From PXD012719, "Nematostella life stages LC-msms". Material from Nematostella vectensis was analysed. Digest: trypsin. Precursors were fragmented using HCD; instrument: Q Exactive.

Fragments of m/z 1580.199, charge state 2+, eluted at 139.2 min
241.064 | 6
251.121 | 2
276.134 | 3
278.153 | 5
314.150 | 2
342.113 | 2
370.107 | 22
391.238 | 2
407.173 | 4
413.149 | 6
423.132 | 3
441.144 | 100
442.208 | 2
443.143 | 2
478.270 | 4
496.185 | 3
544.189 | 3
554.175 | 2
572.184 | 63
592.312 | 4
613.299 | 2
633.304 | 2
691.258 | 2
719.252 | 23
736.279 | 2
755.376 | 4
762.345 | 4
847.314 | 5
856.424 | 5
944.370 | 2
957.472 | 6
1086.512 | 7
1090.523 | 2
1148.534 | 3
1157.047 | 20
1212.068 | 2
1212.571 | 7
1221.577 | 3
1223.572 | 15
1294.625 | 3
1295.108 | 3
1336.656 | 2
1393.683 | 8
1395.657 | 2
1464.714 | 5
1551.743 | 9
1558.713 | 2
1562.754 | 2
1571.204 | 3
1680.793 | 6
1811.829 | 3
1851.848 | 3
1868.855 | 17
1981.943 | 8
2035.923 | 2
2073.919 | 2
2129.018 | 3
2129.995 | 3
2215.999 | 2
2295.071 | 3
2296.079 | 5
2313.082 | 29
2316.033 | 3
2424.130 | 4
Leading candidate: C[+39.9949]PEAMFQPSFLGMESAGIHETTYNSIMK
Probability: 0.75
Measured neutral mass: 3158.383 Da
Peaks accounted for: b2 241.064; internal FQ 276.134; y2 278.153; a3 342.113; b3 370.107; y3 391.238; internal MFQ 407.173; a4 413.149; b4-H2O 423.132; b4 441.144; y4 478.270; a5 544.189; b5-H2O 554.175; b5 572.184; y5 592.312; internal PSFLGM 633.304; a6 691.258; b6 719.252; y6 755.376; b7 847.314; y7 856.424; b8 944.370; y8 957.472; y9 1086.512; y21-NH3++ 1148.534; y21++ 1157.047; y22-H2O++ 1212.068; y22-NH3++ 1212.571; y10 1223.572; y11 1336.656; y12 1393.683; y25++ 1395.657; y13 1464.714; y14 1551.743; p-H2O++ 1571.204; y15 1680.793; y16 1811.829; y17 1868.855; y18 1981.943; y19 2129.018; y21-H2O 2295.071; y21-NH3 2296.079; y21 2313.082; y22-NH3 2424.130